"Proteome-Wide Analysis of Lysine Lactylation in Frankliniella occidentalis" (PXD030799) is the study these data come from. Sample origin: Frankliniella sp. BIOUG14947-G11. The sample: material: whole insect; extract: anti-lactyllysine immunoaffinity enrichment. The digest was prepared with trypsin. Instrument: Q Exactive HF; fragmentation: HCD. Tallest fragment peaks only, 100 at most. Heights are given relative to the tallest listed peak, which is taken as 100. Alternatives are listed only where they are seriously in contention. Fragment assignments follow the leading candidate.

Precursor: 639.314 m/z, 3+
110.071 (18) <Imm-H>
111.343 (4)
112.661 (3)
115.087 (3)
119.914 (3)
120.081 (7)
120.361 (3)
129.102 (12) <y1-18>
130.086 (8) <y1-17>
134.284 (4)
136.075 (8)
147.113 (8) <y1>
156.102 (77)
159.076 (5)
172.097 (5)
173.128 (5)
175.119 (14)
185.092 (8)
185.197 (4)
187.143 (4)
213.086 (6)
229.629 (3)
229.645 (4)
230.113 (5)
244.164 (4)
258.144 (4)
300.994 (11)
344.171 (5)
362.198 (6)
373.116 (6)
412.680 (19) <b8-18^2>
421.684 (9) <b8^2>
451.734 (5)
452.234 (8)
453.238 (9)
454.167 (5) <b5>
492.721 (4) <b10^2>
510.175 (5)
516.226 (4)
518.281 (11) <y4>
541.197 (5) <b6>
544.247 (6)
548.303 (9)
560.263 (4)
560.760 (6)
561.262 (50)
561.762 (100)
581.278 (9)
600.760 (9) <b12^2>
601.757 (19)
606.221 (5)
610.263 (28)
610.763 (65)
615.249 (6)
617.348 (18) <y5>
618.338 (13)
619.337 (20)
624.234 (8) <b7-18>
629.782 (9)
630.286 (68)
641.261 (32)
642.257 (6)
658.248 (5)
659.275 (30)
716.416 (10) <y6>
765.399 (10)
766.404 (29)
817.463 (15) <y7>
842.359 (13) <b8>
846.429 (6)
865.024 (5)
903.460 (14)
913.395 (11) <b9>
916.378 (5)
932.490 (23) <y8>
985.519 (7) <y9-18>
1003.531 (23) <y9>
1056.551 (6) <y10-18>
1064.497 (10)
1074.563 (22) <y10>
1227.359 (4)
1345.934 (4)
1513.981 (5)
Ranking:
1) HGDGSSTK(lac)AADTVVEEIK, 90%
Modifications: lactylation on K8 | Calculated mass: 1914.9171 Da | Cleavages seen: 10 of 17 | From protein: Peroxisomal multifunctional enzyme type 2 (LOC113212460, A0A6J1T0A3) | Order not fixed by the main ion series: H1-S5, T7-K8, E15-I17